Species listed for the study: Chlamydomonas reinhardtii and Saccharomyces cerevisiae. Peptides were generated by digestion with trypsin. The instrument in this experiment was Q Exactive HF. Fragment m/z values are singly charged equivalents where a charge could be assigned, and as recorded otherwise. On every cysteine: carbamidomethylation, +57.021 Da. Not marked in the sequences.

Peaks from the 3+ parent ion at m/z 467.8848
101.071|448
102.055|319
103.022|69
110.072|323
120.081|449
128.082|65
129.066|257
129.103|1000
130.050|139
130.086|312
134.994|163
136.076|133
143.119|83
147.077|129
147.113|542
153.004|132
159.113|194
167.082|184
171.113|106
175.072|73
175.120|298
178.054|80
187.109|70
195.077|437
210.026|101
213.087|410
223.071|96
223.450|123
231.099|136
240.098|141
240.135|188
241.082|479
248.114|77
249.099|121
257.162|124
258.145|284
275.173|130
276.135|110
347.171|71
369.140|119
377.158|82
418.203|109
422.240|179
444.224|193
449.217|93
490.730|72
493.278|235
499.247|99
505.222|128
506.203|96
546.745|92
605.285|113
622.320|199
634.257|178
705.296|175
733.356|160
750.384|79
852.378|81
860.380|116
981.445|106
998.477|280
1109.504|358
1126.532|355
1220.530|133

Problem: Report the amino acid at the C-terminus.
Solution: K, that is, lysine.

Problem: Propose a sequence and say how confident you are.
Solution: {"EEQQHQEAFQK": "very high"}

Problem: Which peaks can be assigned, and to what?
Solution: [(101.07, "imm(Q)"), (102.06, "a(1)+"), (110.07, "imm(H)"), (120.08, "imm(F)"), (129.10, "y(1)-H2O+"), (130.09, "y(1)-NH3+"), (147.11, "y(1)+"), (231.10, "a(2)+"), (241.08, "b(2)-H2O+"), (257.16, "y(2)-H2O+"), (258.15, "y(2)-NH3+"), (275.17, "y(2)+"), (276.14, "internal FQ"), (347.17, "internal AFQ"), (369.14, "b(3)-H2O+"), (422.24, "y(3)+"), (444.22, "y(7)++"), (493.28, "y(4)+"), (499.25, "y(8)-H2O++"), (622.32, "y(5)+"), (634.26, "b(5)-H2O+"), (733.36, "y(6)-NH3+"), (750.38, "y(6)+"), (998.48, "y(8)-NH3+"), (1126.53, "y(9)-NH3+")]